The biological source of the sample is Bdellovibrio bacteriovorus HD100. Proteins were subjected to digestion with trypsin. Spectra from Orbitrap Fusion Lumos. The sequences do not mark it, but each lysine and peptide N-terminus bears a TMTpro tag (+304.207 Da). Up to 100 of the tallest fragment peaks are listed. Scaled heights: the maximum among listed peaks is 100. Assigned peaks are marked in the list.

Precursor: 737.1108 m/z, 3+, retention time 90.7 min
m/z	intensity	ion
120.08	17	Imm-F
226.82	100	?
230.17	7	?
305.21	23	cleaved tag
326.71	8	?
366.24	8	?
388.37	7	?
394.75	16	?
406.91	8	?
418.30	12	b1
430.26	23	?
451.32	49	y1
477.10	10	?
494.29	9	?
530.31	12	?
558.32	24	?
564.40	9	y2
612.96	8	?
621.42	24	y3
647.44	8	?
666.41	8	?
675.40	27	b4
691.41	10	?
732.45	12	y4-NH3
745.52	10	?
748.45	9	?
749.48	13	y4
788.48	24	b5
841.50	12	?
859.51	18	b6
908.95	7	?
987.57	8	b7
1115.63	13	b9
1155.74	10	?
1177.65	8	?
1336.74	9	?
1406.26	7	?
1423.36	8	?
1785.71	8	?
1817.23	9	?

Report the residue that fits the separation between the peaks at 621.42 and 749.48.
The two peaks differ by 128.06; this matches glutamine (Q), residue mass 128.06.

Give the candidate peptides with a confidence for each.
LEGALAQAGVFVQGLK
Certainty: 0.99

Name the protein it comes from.
Hemolysin (Bd0200, Q6MR94), residues 76 to 91.